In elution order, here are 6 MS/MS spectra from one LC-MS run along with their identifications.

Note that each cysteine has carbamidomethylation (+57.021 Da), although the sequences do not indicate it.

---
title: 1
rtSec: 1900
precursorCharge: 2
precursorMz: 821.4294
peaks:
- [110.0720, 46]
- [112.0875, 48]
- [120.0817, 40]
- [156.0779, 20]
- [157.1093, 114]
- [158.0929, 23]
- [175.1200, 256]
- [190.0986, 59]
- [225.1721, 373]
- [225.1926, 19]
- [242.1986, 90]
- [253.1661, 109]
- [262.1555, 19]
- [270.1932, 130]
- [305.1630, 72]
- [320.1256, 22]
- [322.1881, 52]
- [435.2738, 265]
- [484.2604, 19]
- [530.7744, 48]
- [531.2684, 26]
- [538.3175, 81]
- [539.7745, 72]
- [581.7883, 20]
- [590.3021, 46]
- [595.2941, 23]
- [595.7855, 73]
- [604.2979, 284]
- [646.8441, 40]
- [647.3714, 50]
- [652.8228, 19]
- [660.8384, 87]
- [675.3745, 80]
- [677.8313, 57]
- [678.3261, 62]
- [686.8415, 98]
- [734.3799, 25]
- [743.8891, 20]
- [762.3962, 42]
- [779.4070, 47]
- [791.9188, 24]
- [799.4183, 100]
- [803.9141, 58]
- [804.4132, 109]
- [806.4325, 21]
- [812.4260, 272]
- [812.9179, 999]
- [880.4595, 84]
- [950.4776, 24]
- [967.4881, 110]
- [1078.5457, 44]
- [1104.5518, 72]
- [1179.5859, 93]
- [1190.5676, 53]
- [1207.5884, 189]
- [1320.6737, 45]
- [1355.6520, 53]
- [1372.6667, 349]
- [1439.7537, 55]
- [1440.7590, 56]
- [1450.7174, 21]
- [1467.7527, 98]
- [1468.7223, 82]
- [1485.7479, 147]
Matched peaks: 110.07 = immonium H; 112.09 = immonium R-NH3; 120.08 = immonium F; 157.11 = y1-H2O; 158.09 = y1-NH3; 175.12 = y1; 242.20 = a2; 253.17 = b2-NH3; 270.19 = b2; 305.16 = y2-NH3; 322.19 = y2; 435.27 = y3; 530.77 = b10-H2O^2; 531.27 = b10-NH3^2; 538.32 = b5; 539.77 = b10^2; 595.29 = b11-H2O^2; 595.79 = b11-NH3^2; 604.30 = b11^2; 660.84 = b12^2; 675.37 = b6; 677.83 = y12-H2O^2; 678.33 = y12-NH3^2; 686.84 = y12^2; 734.38 = b13^2; 762.40 = b7; 779.41 = y6; 812.43 = p-H2O^2; 812.92 = p-NH3^2; 880.46 = y7; 950.48 = b9; 967.49 = y8; 1078.55 = b10; 1104.55 = y9; 1179.59 = a11; 1190.57 = b11-NH3; 1207.59 = b11; 1320.67 = b12; 1355.65 = y12-NH3; 1372.67 = y12; 1439.75 = a13; 1440.76 = a13 iso1; 1450.72 = b13-NH3; 1467.75 = b13; 1468.72 = y13-NH3; 1485.75 = y13
Top candidate: RLPGNHSTSQEIFR
Posterior probability: 0.99
Source protein: Zinc finger protein 232 (ZNF232, Q9UNY5); Order not shown by the fragments: P3-N5

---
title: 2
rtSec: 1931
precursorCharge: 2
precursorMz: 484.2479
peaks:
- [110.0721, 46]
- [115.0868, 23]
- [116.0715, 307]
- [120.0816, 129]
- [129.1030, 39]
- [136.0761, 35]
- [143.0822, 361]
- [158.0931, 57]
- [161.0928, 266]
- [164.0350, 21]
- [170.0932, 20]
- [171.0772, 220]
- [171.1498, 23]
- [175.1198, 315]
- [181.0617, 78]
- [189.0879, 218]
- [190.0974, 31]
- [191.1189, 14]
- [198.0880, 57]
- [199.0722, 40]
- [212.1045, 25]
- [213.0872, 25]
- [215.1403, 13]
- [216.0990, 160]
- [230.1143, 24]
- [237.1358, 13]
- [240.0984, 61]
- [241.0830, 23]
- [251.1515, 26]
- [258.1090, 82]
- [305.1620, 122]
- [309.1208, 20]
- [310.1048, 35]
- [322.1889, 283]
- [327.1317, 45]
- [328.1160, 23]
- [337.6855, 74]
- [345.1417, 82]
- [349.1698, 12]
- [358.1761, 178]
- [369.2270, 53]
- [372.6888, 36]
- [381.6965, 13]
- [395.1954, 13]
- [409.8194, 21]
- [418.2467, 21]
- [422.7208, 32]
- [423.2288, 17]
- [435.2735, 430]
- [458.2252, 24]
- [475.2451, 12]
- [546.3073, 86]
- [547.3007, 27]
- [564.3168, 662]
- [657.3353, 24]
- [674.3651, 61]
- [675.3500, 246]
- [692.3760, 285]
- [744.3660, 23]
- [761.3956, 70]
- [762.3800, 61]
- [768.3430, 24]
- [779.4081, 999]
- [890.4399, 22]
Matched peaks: 120.08 = immonium F; 158.09 = y1-NH3; 161.09 = a2; 171.08 = b2-H2O; 175.12 = y1; 189.09 = b2; 198.09 = int SQ-H2O; 216.10 = int SQ; 258.11 = b3-H2O; 305.16 = y2-NH3; 322.19 = y2; 327.13 = int SQE-H2O; 337.69 = y5-H2O^2; 345.14 = int SQE; 381.70 = y6-NH3^2; 418.25 = y3-NH3; 435.27 = y3; 458.23 = int SQEI; 475.25 = p-H2O^2; 546.31 = y4-H2O; 564.32 = y4; 674.37 = y5-H2O; 675.35 = y5-NH3; 692.38 = y5; 761.40 = y6-H2O; 762.38 = y6-NH3; 779.41 = y6
Top candidate: STSQEIFR
Posterior probability: 0.99
Source protein: Zinc finger protein 232 (ZNF232, Q9UNY5); Order not shown by the fragments: S1-T2

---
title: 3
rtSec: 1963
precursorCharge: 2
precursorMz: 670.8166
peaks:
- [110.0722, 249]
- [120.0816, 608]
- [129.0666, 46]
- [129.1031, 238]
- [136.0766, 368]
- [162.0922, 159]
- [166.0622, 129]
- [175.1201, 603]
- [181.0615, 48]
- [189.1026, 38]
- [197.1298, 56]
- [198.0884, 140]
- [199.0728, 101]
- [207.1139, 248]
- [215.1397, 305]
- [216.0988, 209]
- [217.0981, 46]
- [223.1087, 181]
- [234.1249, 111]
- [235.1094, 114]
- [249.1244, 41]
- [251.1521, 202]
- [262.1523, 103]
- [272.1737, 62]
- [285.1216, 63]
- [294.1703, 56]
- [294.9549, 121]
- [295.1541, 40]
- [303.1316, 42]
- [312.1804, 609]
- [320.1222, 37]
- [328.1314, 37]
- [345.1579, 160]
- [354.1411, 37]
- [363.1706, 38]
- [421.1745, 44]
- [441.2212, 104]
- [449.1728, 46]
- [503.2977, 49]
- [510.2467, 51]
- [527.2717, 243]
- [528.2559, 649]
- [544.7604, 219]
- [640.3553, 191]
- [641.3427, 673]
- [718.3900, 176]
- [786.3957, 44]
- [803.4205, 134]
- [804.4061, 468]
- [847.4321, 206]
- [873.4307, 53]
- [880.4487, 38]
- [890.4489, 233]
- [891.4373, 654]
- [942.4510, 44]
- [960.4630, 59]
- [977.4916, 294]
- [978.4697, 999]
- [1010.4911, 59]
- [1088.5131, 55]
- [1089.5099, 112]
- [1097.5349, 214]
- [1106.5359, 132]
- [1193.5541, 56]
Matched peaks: 110.07 = immonium H; 120.08 = immonium F; 136.08 = immonium Y; 175.12 = y1; 198.09 = int SQ-H2O; 207.11 = a2; 216.10 = int SQ; 217.10 = b2-H2O; 235.11 = b2; 285.12 = int SQS-H2O; 294.17 = y2-H2O; 295.15 = y2-NH3; 303.13 = int SQS; 312.18 = y2; 345.16 = b3-H2O; 354.14 = int SQ(deam)H; 363.17 = b3; 441.22 = y3; 510.25 = y4-H2O; 528.26 = y4; 544.76 = y9-H2O^2; 641.34 = y5; 786.40 = y6-H2O; 804.41 = y6; 873.43 = y7-H2O; 891.44 = y7; 960.46 = y8-H2O; 978.47 = y8; 1088.51 = y9-H2O; 1089.51 = y9-NH3; 1106.54 = y9; 1193.55 = y10
Top candidate: FSQSSYLSQ(deam)HR
Posterior probability: 0.99
Source protein: Zinc finger protein 232 (ZNF232, Q9UNY5); Order not shown by the fragments: none

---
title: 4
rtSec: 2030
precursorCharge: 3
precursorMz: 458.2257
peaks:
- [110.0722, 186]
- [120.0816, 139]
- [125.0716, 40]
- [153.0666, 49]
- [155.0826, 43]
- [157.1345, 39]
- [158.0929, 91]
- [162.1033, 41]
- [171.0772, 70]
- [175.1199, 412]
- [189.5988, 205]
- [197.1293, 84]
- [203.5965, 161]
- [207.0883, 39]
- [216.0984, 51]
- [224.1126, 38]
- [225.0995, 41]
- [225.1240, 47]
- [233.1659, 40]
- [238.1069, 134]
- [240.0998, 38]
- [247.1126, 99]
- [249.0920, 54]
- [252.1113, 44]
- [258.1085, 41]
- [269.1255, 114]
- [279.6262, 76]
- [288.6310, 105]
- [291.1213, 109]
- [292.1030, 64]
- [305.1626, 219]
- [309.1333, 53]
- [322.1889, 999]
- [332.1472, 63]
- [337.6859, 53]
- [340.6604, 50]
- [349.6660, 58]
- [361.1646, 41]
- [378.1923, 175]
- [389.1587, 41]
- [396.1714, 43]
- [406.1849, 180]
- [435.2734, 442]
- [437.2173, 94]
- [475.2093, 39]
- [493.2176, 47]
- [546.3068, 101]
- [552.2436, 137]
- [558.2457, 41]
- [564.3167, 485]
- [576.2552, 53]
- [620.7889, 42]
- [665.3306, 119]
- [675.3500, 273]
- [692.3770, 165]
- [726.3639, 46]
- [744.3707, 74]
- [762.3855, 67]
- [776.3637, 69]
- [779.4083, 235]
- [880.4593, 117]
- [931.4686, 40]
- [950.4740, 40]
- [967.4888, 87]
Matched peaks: 110.07 = immonium H; 120.08 = immonium F; 155.08 = b2; 158.09 = y1-NH3; 175.12 = y1; 203.60 = b4^2; 207.09 = int HS-H2O; 216.10 = int SQ; 225.10 = int HS; 238.11 = b5-H2O^2; 240.10 = int QE-H2O; 247.11 = b5^2; 252.11 = int NH; 258.11 = int QE; 269.13 = b3; 288.63 = b6-H2O^2; 305.16 = y2-NH3; 309.13 = int GNH; 322.19 = y2; 332.15 = b7-H2O^2; 337.69 = y5-H2O^2; 378.19 = a4; 389.16 = b4-NH3; 406.18 = b4; 435.27 = y3; 475.21 = b5-H2O; 493.22 = b5; 546.31 = y4-H2O; 564.32 = y4; 576.26 = b6-H2O; 675.35 = y5-NH3; 692.38 = y5; 762.39 = y6-NH3; 779.41 = y6; 880.46 = y7; 967.49 = y8
Top candidate: PGNHSTSQEIFR
Posterior probability: 0.99
Source protein: Zinc finger protein 232 (ZNF232, Q9UNY5); Order not shown by the fragments: P1-G2

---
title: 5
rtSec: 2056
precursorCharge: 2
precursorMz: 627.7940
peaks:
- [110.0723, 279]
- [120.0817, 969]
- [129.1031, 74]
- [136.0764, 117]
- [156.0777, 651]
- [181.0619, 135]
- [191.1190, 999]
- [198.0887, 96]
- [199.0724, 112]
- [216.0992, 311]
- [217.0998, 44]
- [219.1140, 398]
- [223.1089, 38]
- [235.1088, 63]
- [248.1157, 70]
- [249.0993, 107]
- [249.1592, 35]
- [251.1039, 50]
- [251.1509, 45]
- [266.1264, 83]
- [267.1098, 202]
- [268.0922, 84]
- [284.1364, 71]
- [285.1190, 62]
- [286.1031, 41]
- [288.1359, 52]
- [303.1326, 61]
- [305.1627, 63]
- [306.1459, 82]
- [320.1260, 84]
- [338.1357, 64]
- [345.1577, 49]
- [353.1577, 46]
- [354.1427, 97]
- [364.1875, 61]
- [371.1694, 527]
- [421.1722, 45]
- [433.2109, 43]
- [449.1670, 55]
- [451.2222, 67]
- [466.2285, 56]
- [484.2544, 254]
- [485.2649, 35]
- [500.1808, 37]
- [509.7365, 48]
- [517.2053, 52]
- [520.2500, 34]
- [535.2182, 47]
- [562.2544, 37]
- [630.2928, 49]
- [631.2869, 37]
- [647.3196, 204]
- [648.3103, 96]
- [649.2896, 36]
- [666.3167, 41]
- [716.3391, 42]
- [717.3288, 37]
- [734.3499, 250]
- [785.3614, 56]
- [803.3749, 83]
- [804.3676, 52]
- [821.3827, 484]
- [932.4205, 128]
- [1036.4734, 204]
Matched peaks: 110.07 = immonium H; 120.08 = immonium F; 136.08 = immonium Y; 156.08 = y1; 191.12 = a2; 198.09 = int SQ-H2O; 216.10 = int SQ; 217.10 = int FS-H2O; 219.11 = b2; 223.11 = int SY-CO; 235.11 = int FS; 251.10 = int SY; 266.13 = y2-H2O; 267.11 = y2-NH3; 284.14 = y2; 285.12 = int SQS-H2O; 288.14 = b3-H2O; 303.13 = int SQS; 306.15 = b3; 320.13 = int SSY-H2O; 338.14 = int SSY; 353.16 = y3-H2O; 354.14 = y3-NH3; 364.19 = int SYL; 371.17 = y3; 451.22 = int SSYL; 484.25 = y4; 509.74 = y9-H2O^2; 630.29 = y5-NH3; 647.32 = y5; 716.34 = y6-H2O; 717.33 = y6-NH3; 734.35 = y6; 803.37 = y7-H2O; 821.38 = y7; 932.42 = y8-NH3; 1036.47 = y9
Top candidate: AFSQSSYLSQH
Posterior probability: 0.99
Source protein: Zinc finger protein 232 (ZNF232, Q9UNY5); Order not shown by the fragments: A1-F2

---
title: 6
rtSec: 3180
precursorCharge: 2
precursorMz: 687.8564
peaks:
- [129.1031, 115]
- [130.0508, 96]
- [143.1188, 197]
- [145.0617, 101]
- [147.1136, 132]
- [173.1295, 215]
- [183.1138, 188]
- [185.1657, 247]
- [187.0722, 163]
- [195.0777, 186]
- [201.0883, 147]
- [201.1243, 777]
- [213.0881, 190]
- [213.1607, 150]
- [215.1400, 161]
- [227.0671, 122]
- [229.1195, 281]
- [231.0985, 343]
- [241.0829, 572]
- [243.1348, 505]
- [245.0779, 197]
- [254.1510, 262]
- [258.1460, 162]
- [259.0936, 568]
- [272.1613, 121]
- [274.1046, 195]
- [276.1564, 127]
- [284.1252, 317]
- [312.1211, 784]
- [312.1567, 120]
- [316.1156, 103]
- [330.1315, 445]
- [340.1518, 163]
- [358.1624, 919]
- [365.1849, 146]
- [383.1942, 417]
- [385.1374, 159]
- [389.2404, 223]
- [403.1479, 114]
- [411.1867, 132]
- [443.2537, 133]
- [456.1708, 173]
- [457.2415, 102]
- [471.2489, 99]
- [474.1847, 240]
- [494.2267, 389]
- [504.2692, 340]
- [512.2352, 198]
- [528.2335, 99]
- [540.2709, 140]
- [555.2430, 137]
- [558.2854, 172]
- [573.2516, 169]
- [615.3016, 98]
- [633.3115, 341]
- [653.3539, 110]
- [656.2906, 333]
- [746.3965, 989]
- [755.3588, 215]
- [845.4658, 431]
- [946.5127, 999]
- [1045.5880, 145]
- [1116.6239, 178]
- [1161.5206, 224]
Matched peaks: 129.10 = y1-H2O; 147.11 = y1; 173.13 = int VT-CO; 183.11 = int VT-H2O; 185.17 = int VL-CO; 201.09 = int EA; 201.12 = int VT; 213.16 = int VL; 215.14 = int LE-CO; 227.07 = int ED-H2O; 229.12 = int DL; 231.10 = a2; 241.08 = b2-H2O; 243.13 = int LE; 245.08 = int ED; 254.15 = int AVT-H2O; 258.15 = y2-H2O; 259.09 = b2; 272.16 = int AVT; 276.16 = y2; 312.12 = b3-H2O; 330.13 = b3; 340.15 = int LED-H2O; 358.16 = int LED; 365.18 = y6-NH3^2; 389.24 = y3; 411.19 = b4-H2O; 443.25 = int TVLE; 471.25 = int LEDL; 504.27 = y4; 512.24 = b5-H2O; 615.30 = y5-H2O; 633.31 = y5; 746.40 = y6; 845.47 = y7; 946.51 = y8; 1045.59 = y9; 1116.62 = y10
Top candidate: EEAVTVLEDLEK
Posterior probability: 0.99
Source protein: Zinc finger protein 232 (ZNF232, Q9UNY5); Order not shown by the fragments: none

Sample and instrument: organism=Homo sapiens. Peptide fragmentation: HCD.